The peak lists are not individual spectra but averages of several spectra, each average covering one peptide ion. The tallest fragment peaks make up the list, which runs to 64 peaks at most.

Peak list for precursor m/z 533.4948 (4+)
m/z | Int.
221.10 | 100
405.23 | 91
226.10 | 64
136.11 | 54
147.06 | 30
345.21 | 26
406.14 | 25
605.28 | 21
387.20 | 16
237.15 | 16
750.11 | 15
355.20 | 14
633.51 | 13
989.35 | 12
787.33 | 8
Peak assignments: [(147.06, "y1 +K"), (405.23, "y4 +GSN"), (345.21, "b3 +DKT"), (387.20, "y4-18"), (989.35, "y9-17"), (226.10, "b2-18"), (605.28, "b5-18"), (136.11, "immonium Y"), (406.14, "y4 13C")]
ID: DKTYDLNFKEENNDGSNK
Confidence: 60%
Also possible: n/a

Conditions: The biological source of the sample is Zea mays. Fragmentation was carried out by HCD. Fragment tolerance: 0.5 m/z.